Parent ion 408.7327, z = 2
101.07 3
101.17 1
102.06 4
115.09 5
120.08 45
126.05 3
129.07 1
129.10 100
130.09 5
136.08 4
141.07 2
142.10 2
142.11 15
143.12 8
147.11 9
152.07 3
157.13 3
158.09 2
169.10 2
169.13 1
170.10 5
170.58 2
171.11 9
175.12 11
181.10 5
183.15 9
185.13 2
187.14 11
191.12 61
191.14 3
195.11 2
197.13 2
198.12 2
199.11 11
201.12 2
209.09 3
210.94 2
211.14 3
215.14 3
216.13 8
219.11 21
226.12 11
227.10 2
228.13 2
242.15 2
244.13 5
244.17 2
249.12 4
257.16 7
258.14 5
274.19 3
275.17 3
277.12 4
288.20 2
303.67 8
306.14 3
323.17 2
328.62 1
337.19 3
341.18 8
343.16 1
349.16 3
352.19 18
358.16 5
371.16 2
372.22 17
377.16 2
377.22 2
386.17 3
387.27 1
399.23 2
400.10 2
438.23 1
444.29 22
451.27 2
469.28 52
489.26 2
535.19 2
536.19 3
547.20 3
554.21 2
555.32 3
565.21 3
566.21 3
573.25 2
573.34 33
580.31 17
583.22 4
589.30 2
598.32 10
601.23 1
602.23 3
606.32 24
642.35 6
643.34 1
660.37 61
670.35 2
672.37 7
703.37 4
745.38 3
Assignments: 129.10 [y1-H2O], 130.09 [y1-NH3], 147.11 [y1], 216.13 [a2], 226.12 [b2-H2O], 227.10 [b2-NH3], 244.13 [b2], 244.17 [y2], 372.22 [b3], 555.32 [y5-H2O], 573.34 [y5], 642.35 [a6], 670.35 [b6]
Best match: KDKNSPK
P(correct): 70%
Measured neutral mass: 815.451 Da

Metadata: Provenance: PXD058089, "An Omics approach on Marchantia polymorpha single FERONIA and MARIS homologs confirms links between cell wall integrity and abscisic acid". This sample is of Marchantia polymorpha origin. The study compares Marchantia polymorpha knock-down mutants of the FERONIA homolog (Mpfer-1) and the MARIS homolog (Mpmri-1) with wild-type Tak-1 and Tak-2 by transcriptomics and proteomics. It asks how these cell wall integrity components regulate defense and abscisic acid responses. Conditions of this sample: run type: fraction series; material: thallus with rhizoids; pooled conditions: Tak-1, Tak-2, Mpfer-1, Mpmri-1; extract: strong cation exchange fractionation; fraction: SCX fraction 5. Digestion of the proteins employed trypsin. Measured on Q Exactive Plus (HCD).